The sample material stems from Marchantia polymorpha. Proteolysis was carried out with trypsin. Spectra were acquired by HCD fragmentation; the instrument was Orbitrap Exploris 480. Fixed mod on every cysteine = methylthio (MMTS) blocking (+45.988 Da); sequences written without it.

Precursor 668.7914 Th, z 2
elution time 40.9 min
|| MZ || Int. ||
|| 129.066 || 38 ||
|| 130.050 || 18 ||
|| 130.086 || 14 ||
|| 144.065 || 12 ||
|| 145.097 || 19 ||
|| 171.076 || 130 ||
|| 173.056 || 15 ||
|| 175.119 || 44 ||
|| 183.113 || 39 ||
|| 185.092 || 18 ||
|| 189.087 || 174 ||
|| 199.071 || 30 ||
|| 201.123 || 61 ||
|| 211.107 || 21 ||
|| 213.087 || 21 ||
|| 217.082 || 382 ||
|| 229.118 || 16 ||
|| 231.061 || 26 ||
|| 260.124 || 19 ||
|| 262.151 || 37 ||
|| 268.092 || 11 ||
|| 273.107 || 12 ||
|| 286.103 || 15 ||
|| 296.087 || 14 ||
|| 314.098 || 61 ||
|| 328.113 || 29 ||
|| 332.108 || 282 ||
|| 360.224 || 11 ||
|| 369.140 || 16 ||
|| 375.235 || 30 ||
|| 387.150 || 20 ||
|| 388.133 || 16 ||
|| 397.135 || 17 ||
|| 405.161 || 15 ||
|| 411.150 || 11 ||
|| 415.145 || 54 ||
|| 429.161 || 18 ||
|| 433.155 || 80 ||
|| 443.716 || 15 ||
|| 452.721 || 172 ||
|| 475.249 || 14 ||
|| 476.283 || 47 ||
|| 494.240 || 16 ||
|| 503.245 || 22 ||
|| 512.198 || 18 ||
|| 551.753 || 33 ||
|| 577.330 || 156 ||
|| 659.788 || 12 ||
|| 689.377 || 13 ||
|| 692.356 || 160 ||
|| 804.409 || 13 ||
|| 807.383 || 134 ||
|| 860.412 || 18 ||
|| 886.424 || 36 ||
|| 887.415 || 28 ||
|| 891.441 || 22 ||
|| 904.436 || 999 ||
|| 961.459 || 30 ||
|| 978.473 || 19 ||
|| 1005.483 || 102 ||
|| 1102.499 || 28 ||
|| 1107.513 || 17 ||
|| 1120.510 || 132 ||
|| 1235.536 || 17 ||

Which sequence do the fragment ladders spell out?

Converting the precursor at m/z 668.7914 (2+) to neutral mass gives 1335.568 Da.

y series, read from the C-terminus, starting from water plus a proton (19.018):
y1 175.119: +156.101 = R
y2 262.151: +87.032 = S
y3 375.235: +113.084 = L/I
y4 476.283: +101.048 = T
y5 577.330: +101.047 = T
y6 692.356: +115.026 = D
y7 807.383: +115.027 = D
y8 904.436: +97.053 = P
y9 1005.483: +101.047 = T
y10 1120.510: +115.027 = D
y11 1235.536: +115.026 = D
Taking the last y ion from MH+ leaves 101.04 = T

b series from the N-terminal end, starting value H+ (1.007):
b2 217.082: +216.075 = a gap consistent with D + T, or E + S
b3 332.108: +115.026 = D
b4 433.155: +101.047 = T

So the match is TDDTPDDTTLSR, and its mass works out to 1335.579 Da. Telling L from I takes more than these masses.

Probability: 90%
Assignments: y1 175.119 | int. LS-18 183.113 | int. PD-28 185.092 | a2 189.087 | b2-18 199.071 | int. LS 201.123 | int. PD 213.087 | b2 217.082 | int. DD 231.061 | y2 262.151 | b3-18 314.098 | int. PDD 328.113 | b3 332.108 | y3 375.235 | a4 405.161 | b4-18 415.145 | int. DDTP 429.161 | b4 433.155 | y8-18(2+) 443.716 | y8(2+) 452.721 | y4 476.283 | y9-18(2+) 494.240 | y9(2+) 503.245 | b5-18 512.198 | y10-18(2+) 551.753 | y5 577.330 | precursor-18(2+) 659.788 | y6 692.356 | y7 807.383 | y8-18 886.424 | y8-17 887.415 | y8 904.436 | y9 1005.483 | y10-18 1102.499 | y10 1120.510 | y11 1235.536